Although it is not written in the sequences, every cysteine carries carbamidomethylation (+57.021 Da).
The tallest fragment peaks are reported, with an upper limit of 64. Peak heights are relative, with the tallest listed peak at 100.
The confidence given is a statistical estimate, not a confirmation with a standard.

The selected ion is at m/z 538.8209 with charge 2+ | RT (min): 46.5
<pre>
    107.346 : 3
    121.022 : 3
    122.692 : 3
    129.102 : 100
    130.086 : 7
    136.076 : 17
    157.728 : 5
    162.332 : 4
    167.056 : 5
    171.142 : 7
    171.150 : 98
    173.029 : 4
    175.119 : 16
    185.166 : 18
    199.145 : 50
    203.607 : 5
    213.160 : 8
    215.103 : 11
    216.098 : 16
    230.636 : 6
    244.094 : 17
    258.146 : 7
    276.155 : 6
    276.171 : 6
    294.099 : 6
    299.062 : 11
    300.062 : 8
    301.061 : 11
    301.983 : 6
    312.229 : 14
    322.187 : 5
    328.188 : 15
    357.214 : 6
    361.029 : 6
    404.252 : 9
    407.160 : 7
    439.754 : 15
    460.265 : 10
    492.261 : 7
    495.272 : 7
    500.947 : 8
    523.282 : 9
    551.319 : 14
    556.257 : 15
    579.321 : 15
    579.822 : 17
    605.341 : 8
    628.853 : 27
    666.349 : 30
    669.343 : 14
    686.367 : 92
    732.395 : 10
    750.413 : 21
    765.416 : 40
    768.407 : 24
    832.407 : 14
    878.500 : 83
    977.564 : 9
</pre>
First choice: VVLVDFKEK
Confidence in the match: 0.99
Mods: none
Calculated mass: 1075.6277 Da
Intensity explained: 49%
Bonds covered: 7 of 8
Precursor neutral mass: 1075.627 Da
Matched peaks:
m/z 276.155: y2 +EK
m/z 404.252: y3 +K
m/z 551.319: y4 +F
m/z 666.349: y5 +D
m/z 765.416: y6 +V
m/z 878.500: y7 +L
m/z 439.754: y7(2+)
m/z 977.564: y8 +V
m/z 199.145: b2 +VV
m/z 312.229: b3 +L
m/z 129.102: y1-H2O
m/z 130.086: y1-NH3
m/z 258.146: y2-H2O
m/z 171.150: a2
m/z 328.188: internal LVD

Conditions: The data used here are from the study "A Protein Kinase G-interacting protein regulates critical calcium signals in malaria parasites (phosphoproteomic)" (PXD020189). Species: Plasmodium berghei ANKA. Recorded for this sample: strain: ANKA. Proteins were proteolysed with trypsin. Instrument: Orbitrap Fusion Lumos.